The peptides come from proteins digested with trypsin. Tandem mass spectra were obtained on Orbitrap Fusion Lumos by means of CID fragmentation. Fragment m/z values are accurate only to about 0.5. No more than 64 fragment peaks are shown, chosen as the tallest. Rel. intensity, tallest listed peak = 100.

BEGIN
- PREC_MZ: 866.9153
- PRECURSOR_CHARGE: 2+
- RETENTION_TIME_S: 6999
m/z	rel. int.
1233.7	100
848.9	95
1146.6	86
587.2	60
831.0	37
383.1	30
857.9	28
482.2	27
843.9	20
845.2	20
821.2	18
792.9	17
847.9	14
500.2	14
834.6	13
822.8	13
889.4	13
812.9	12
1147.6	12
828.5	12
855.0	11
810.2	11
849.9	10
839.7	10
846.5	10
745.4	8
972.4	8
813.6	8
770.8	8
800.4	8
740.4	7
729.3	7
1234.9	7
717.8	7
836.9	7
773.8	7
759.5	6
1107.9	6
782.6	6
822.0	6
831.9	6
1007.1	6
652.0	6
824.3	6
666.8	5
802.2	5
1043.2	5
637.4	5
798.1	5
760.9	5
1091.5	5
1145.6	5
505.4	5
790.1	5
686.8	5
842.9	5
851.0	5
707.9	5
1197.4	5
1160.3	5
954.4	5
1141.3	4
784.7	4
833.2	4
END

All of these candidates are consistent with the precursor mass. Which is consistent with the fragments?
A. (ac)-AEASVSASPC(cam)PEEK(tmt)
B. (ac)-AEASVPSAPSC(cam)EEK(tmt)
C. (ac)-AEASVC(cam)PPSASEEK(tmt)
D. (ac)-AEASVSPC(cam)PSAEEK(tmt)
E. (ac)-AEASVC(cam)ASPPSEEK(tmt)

D fits best. Per candidate, the matched b and y ions number 9 for A, 6 for B, 7 for C, 11 for D and 6 for E.

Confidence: 0.98
Fragment assignments: b4-H2O+ at 383.1; b5-H2O+ at 482.2; b5+ at 500.2; y2+ at 505.4; b6+ at 587.2; y10++ at 666.8; precursor-H2O++ at 857.9; y6+ at 889.4; y8+ at 1146.6; y8+ iso1 at 1147.6; y9+ at 1233.7